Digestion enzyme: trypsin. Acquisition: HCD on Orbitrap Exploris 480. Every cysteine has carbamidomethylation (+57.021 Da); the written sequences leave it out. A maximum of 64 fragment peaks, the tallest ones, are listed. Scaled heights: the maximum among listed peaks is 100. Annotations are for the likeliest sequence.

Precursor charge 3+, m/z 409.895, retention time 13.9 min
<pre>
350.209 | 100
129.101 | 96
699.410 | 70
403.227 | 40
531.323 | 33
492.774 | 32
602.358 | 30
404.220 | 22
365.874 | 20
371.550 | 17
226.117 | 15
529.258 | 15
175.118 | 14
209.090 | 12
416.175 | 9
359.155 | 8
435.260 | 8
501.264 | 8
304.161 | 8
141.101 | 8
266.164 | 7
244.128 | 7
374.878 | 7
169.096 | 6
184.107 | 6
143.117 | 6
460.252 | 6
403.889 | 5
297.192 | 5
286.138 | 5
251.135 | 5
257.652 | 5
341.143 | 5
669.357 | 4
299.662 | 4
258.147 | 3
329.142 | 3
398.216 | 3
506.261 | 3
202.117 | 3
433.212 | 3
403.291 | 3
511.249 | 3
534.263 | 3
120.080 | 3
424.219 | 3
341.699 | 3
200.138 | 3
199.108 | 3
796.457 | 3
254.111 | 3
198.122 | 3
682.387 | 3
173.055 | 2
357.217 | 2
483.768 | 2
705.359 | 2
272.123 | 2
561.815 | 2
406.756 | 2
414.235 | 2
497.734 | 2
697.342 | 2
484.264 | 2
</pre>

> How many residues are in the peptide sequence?
A total of 11 residues.

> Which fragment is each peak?
* 175.118 = y1
* 304.161 = y2
* 403.227 = y3
* 202.117 = y3²⁺
* 531.323 = y4
* 266.164 = y4²⁺
* 602.358 = y5
* 699.410 = y6
* 350.209 = y6²⁺
* 435.260 = y8²⁺
* 492.774 = y9²⁺
* 371.550 = y10³⁺
* 244.128 = b2
* 359.155 = b3
* 416.175 = b4
* 529.258 = b5
* 697.342 = b7
* 257.652 = y4-NH3²⁺
* 682.387 = y6-NH3
* 341.699 = y6-NH3²⁺
* 483.768 = y9-H2O²⁺
* 484.264 = y9-NH3²⁺
* 226.117 = b2-H2O
* 341.143 = b3-H2O
* 511.249 = b5-H2O
* 501.264 = a5
* 669.357 = a7
* 403.889 = p-H2O³⁺
* 404.220 = p-NH3³⁺
* 141.101 = PA-CO internal
* 169.096 = PA internal
* 173.055 = DG internal
* 200.138 = AK internal
* 286.138 = DGI internal
* 297.192 = PAK internal
* 414.235 = KDGI internal

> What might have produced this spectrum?
1) N(+0.98)KDGIPAKVER | 99%